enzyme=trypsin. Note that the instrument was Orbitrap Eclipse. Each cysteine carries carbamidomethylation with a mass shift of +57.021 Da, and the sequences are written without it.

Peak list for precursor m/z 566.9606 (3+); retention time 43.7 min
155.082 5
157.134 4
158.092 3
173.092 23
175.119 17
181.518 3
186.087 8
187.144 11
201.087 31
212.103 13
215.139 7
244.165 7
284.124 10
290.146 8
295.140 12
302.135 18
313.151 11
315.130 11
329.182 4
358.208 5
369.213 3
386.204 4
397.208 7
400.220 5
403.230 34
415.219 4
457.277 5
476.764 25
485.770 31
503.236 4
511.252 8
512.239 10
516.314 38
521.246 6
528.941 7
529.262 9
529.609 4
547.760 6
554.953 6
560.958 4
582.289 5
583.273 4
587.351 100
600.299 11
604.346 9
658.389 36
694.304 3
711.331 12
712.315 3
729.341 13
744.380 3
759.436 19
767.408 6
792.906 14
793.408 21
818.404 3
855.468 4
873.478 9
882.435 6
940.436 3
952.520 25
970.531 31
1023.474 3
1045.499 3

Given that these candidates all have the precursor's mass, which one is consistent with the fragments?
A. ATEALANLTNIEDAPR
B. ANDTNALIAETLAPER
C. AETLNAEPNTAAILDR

Option C.

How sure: 99%
Ions assigned:
- y1-NH3, 158.092
- a2, 173.092
- y1, 175.119
- int NA, 186.087
- int TL-CO, 187.144
- b2, 201.087
- int PN, 212.103
- int TL, 215.139
- b3-H2O, 284.124
- y2, 290.146
- int PNT-H2O, 295.140
- b3, 302.135
- int PNT, 313.151
- int NAE, 315.130
- int TLN, 329.182
- y3-NH3, 386.204
- b4-H2O, 397.208
- int TLNA, 400.220
- y3, 403.230
- b4, 415.219
- y9-H2O 2+, 476.764
- y9 2+, 485.770
- b5-H2O, 511.252
- b5-NH3, 512.239
- y4, 516.314
- b5, 529.262
- precursor-H2O 3+, 560.958
- b6-H2O, 582.289
- b6-NH3, 583.273
- y5, 587.351
- b6, 600.299
- y6, 658.389
- b7-H2O, 711.331
- b7-NH3, 712.315
- b7, 729.341
- y7, 759.436
- y8-H2O, 855.468
- y8, 873.478
- b9, 940.436
- y9-H2O, 952.520
- y9, 970.531
- b10-H2O, 1023.474
Probably co-isolated: IPGKGTVYDYFVNPK [z=3] - y2 244.165, y3 358.208, y4 457.277, y5 604.346, y6 767.408, y7 882.435, y8 1045.499